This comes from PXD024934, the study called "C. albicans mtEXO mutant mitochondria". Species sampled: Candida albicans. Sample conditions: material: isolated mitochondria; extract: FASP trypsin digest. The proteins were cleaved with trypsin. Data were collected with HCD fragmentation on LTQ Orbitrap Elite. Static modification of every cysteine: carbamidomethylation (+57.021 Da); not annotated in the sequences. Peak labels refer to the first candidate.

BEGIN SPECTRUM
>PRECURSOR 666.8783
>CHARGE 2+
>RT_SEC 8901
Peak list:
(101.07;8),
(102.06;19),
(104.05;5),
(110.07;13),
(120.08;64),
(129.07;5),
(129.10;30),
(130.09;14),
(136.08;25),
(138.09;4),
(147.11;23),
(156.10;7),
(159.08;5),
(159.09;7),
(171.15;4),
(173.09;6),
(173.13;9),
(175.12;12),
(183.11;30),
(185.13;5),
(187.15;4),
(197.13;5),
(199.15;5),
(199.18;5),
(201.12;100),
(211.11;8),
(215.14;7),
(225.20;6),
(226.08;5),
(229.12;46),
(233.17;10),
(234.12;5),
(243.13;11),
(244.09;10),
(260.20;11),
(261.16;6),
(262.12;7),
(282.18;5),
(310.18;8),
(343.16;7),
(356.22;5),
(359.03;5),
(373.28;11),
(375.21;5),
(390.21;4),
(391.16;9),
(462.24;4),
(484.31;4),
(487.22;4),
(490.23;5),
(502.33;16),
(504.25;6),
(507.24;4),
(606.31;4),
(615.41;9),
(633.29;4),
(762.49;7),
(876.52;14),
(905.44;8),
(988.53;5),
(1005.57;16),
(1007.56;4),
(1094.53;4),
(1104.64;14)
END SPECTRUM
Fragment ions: {"147.11": "y1 +K", "260.20": "y2 +L", "373.28": "y3 +L", "502.33": "y4 +E", "615.41": "y5 +I", "762.49": "y6 +F", "876.52": "y7 +N", "1005.57": "y8 +E", "1104.64": "y9 +V", "229.12": "b2 +EV", "129.10": "y1-H2O", "130.09": "y1-NH3", "484.31": "y4-H2O", "211.11": "b2-H2O", "310.18": "b3-H2O", "102.06": "a1", "201.12": "a2", "171.15": "internal-VV-CO", "199.15": "internal-VV", "215.14": "internal-IE-CO", "226.08": "internal-EN-H2O", "233.17": "internal-FI-CO", "234.12": "internal-NF-CO", "243.13": "internal-IE", "244.09": "internal-EN", "261.16": "internal-FI", "262.12": "internal-NF", "343.16": "internal-VEN", "356.22": "internal-IEL", "375.21": "internal-NFI", "390.21": "internal-FIE", "391.16": "internal-ENF", "490.23": "internal-VENF", "504.25": "internal-ENFI", "120.08": "imm(F)"}
Top hit: EVVENFIELLK
Reliability: 0.99
PTMs: none
Molecular formula: C62H101N13O19
Precursor mass error: +6.3 ppm
Share of listed intensity explained: 71%
Cleavages seen: 9 of 10
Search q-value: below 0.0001
Protein match: Autophagy-related protein 27 (ATG27, Q5A5S7)
Position in protein: 217-227
Organism: Candida albicans
Measured neutral mass: 1331.742 Da